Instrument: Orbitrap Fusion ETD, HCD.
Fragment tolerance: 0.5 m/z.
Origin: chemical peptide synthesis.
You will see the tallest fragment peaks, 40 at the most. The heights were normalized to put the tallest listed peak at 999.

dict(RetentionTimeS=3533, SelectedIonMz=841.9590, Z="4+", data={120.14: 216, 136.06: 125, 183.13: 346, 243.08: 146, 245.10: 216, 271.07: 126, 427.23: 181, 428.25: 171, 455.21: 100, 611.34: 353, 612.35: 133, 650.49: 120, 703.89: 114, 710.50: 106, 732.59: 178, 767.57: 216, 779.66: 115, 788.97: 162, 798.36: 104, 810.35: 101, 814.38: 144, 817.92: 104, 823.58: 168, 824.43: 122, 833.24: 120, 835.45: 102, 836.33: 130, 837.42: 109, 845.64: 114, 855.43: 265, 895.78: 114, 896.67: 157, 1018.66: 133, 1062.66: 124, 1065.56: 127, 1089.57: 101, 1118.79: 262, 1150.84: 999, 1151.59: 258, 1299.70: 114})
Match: LQQQLPM(+15.99)PIPGELLTLIGATGISYGM(+15.99)GLKHR
Reliability: 90%
Precursor error: +0.7 ppm
Share of listed intensity explained: 45%
Cleavages seen: 9 of 30
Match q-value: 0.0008
Measured neutral mass: 3363.807 Da
Order not shown by the fragments: L1-L5, P6-M7, P8-I9, P10-T15, A19-I22, S23-Y24, G25-R31
Peak assignments:
136.06,imm. Y
611.34,b5
612.35,b5 isotope
703.89,y13++
732.59,y14++
767.57,y22+++
788.97,y15++
814.38,y7
845.64,y16++
855.43,b7
1065.56,b9
1150.84,y22++
1151.59,b22++